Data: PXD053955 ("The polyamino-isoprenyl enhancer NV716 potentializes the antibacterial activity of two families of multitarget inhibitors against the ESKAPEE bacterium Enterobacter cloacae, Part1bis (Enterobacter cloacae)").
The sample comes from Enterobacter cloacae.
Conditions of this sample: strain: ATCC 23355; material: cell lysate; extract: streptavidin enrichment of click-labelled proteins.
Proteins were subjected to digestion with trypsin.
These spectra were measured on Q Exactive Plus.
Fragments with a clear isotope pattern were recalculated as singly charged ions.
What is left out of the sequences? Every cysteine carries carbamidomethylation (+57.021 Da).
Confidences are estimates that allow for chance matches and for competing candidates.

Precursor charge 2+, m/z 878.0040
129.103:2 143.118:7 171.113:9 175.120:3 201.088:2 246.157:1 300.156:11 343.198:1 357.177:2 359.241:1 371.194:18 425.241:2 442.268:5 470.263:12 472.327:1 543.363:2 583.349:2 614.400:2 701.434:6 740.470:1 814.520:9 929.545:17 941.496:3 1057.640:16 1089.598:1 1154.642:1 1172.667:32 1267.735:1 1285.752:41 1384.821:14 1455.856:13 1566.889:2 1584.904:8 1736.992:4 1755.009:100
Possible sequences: {"GIEAVIDKDLSAALLAR": 0.99}
Mods: none
Molecular formula: C77H135N21O25
Calculated monoisotopic mass: 1753.9938 Da
Precursor mass error: -0.2 ppm
Matched intensity: 96%
Bonds covered: 15 of 16
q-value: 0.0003
What each peak is:
129.103 2 ?
143.118 7 a2
171.113 9 b2
175.120 3 y1
201.088 2 internal EA
246.157 1 y2
300.156 11 b3
343.198 1 a4
357.177 2 ?
359.241 1 y3
371.194 18 b4
425.241 2 ?
442.268 5 a5
470.263 12 b5
472.327 1 y4
543.363 2 y5
583.349 2 b6
614.400 2 y6
701.434 6 y7
740.470 1 ?
814.520 9 y8
929.545 17 y9
941.496 3 b9
1057.640 16 y10
1089.598 1 ?
1154.642 1 ?
1172.667 32 y11
1267.735 1 y12-H2O
1285.752 41 y12
1384.821 14 y13
1455.856 13 y14
1566.889 2 y15-H2O
1584.904 8 y15
1736.992 4 ?
1755.009 100 p